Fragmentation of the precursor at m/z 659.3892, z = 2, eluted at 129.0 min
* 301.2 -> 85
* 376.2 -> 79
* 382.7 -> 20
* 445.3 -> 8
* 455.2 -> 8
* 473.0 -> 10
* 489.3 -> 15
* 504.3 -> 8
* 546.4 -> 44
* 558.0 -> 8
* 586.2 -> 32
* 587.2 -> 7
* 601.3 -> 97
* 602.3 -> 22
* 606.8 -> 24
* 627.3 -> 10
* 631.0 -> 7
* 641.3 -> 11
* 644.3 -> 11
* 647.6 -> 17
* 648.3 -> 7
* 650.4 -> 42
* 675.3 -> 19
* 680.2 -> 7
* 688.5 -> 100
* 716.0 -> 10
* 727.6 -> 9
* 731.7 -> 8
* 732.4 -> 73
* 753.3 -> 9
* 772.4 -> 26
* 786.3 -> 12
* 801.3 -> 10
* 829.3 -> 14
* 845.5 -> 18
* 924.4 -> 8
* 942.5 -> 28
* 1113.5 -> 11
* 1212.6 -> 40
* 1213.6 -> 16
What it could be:
1) LMDLLGEGLK(tmt): 99%
PTMs: a TMT 6/10/11-plex tag on K10
Chemical formula: C56[13C]4H105N12[15N]O17S
Error: +4.7 ppm
Explained intensity: 43%
Backbone bonds with an ion: 6 of 9
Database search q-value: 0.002
Protein: Arginine--tRNA ligase, cytoplasmic (RARS1, P54136)
Protein positions: 462-471
Residues whose order the peaks leave open: L1-L4
Identified fragments: {"y1": 376.2, "a4": 445.3, "b4-H2O": 455.2, "y2": 489.3, "y3": 546.4, "b5": 586.2, "b5 isotope": 587.2, "precursor-H2O++": 650.4, "y4": 675.3, "y5": 732.4, "b7": 772.4, "a8": 801.3, "b8": 829.3, "y6": 845.5, "b9-H2O": 924.4, "b9": 942.5}

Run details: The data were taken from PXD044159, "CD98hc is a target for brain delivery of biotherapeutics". The biological source of the sample is Homo sapiens. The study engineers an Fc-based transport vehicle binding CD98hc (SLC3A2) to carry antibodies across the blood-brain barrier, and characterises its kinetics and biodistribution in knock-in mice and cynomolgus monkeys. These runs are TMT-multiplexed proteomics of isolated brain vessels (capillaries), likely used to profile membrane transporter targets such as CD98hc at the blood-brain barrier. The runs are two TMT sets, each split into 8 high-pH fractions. The proteins underwent trypsin digestion. Spectra from Orbitrap Fusion, fragmentation method CID. MS2 resolution: low (0.5 m/z tolerance).